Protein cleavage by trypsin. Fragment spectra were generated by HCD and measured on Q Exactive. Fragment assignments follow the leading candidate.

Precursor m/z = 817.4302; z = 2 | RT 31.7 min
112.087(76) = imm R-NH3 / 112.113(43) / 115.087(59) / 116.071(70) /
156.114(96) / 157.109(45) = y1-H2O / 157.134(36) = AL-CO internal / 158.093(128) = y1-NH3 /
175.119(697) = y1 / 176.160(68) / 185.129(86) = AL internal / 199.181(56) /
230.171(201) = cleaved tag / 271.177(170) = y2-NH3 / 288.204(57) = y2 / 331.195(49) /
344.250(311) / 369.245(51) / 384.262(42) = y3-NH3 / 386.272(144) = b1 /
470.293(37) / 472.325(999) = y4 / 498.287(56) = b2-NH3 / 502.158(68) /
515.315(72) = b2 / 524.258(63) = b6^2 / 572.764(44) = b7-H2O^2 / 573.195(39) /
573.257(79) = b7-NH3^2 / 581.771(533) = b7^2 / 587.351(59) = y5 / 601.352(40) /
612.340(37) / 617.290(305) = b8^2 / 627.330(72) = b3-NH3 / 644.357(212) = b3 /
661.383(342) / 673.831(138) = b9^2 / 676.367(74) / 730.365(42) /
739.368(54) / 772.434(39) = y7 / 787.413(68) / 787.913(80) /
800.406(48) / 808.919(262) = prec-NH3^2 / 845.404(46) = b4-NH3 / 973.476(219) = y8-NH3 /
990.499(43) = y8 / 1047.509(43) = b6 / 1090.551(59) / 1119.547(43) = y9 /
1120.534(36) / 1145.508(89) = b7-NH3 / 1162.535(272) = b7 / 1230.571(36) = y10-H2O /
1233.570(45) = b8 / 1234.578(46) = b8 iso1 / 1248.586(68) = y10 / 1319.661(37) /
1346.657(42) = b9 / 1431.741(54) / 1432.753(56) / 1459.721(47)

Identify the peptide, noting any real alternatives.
{"(tmt)-REEW(diox)ANDALLR": "90%"}

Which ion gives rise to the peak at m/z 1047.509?
m/z 1047.509 represents b6, namely the first 6 residues (REEWAN), charge 1+.